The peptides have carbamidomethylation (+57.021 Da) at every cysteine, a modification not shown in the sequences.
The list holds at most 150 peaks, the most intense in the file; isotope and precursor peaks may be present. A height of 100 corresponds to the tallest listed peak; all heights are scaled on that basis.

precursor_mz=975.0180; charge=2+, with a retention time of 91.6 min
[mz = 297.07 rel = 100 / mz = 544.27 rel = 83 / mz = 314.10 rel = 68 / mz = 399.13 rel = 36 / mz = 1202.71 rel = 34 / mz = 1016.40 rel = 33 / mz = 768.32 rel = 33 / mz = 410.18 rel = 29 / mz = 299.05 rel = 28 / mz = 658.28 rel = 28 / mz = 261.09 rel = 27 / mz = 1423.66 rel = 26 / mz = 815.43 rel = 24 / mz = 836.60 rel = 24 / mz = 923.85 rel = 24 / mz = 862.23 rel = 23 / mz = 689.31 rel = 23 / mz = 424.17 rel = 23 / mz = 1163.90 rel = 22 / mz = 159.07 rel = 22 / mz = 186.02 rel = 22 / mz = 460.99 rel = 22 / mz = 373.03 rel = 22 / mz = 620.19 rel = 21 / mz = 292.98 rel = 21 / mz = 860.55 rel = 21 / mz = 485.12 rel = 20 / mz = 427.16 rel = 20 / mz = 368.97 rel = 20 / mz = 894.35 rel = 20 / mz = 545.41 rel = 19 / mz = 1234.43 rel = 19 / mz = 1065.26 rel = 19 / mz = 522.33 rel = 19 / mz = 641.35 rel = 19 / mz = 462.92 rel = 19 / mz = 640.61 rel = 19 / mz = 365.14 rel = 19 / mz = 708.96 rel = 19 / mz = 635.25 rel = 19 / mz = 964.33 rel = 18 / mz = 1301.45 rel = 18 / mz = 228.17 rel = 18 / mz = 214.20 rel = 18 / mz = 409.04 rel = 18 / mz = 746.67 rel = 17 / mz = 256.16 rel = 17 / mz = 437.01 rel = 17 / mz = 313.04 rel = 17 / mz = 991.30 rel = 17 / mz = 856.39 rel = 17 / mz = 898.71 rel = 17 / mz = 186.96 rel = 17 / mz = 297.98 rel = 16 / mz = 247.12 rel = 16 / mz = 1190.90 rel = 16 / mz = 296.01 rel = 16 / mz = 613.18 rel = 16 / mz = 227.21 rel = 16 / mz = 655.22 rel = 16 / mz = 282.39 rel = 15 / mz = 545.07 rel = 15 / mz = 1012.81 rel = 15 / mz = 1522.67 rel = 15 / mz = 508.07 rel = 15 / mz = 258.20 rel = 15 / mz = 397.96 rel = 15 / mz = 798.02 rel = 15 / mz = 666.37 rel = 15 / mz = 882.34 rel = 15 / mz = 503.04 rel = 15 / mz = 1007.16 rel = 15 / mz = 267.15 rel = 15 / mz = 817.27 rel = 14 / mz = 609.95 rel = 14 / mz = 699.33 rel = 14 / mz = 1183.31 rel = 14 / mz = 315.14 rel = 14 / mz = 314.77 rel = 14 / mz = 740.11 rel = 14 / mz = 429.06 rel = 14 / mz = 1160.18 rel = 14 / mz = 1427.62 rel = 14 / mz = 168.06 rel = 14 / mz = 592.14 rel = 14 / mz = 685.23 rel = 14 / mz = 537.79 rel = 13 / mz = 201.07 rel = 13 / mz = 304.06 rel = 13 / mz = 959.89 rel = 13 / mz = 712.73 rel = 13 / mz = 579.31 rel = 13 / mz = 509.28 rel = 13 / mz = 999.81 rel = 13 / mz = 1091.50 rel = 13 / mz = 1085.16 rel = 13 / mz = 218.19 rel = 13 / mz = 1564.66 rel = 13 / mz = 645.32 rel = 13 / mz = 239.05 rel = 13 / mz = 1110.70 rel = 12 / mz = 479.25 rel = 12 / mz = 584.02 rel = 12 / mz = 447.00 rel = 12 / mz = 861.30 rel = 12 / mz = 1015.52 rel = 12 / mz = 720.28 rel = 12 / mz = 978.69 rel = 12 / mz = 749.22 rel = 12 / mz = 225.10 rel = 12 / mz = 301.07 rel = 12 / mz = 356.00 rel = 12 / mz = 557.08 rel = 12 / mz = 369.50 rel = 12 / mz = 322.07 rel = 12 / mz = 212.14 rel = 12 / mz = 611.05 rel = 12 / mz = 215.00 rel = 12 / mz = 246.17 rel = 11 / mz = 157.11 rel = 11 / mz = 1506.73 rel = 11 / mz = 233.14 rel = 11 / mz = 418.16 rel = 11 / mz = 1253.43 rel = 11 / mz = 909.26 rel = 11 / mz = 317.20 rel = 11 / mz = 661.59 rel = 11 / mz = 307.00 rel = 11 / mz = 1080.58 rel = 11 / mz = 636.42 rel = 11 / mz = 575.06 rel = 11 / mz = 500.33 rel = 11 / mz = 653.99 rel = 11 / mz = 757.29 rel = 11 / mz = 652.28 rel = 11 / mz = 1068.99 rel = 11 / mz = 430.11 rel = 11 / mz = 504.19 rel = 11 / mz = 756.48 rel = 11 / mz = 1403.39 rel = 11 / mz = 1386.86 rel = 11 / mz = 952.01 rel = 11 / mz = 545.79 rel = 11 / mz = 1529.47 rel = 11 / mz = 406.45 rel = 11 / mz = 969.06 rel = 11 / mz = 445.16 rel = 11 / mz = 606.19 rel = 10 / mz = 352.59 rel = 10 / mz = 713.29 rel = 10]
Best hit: QGQIVFIFSSALNPWNK (confidence 99%)
Mods: none
Calculated mass: 1948.0207 Da
Explained intensity: 24%
Bonds covered: 8 of 16
Precursor neutral mass: 1948.021 Da
Peak assignments: b3-NH3+ 297.07 | y4+ 544.27 | b3+ 314.10 | a4+ 399.13 | y9+ 1016.40 | b7-H2O+ 768.32 | b4-NH3+ 410.18 | y5+ 658.28 | y2+ 261.09 | y12+ 1423.66 | imm(W) 159.07 | b2+ 186.02 | b4+ 427.16 | b3-H2O+ 296.01 | b6-H2O+ 655.22 | y4+ isotope 545.07 | y13+ 1522.67 | b2-H2O+ 168.06 | a6+ 645.32

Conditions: The digest was prepared with trypsin. MS2 fragmentation method: HCD. Fragment masses are of low resolution, good to about 0.5 m/z.